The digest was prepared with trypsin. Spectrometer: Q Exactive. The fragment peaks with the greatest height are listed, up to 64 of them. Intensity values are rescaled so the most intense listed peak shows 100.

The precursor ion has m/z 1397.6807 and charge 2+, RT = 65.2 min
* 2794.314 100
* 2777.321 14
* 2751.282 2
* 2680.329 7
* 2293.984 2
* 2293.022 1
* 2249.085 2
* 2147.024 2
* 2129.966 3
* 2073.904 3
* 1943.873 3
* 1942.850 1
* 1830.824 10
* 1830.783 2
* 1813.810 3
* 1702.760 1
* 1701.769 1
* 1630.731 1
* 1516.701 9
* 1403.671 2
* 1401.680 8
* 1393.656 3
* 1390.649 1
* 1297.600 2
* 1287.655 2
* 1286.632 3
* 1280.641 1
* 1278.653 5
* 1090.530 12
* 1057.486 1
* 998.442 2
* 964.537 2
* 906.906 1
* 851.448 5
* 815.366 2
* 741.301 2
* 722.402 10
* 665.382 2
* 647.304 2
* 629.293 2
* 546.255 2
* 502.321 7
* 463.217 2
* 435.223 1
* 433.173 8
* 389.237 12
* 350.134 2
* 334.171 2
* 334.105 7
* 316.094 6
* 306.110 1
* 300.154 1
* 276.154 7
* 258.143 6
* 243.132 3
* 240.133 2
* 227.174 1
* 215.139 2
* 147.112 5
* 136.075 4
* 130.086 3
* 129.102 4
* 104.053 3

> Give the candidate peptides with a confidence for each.
DSMVLTWTRPVDDGGAEIEGYILEK
Assignment confidence: 99%

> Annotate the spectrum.
b9 1090.530, y3 389.237, y6 722.402, b17 1830.824, b13 1516.701, b4 433.173, b12 1401.680, y4 502.321, b3 334.105, y2 276.154, y2-18 258.143, b3-18 316.094, y7 851.448, y12 1278.653, y1 147.112, imm Y 136.075, y1-18 129.102, y1-17 130.086, b20 2129.966, imm M 104.053, internal-EI 243.132, b17-17 1813.810, b6 647.304, y20 2249.085, b6-18 629.293, y5 665.382, b7-18 815.366, b5 546.255, y23-18^2 1287.655, internal-EGY 350.134, y8 964.537, internal-IEGY 463.217, internal-LT 215.139, internal-IL 227.174, b16+i 1702.760, b17-18^2 906.906, b15 1630.731, b21 2293.022, b16 1701.769, internal-IEG 300.154, a3 306.110

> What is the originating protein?
Titin (Ttn, A2ASS6), residues 26705 to 26729.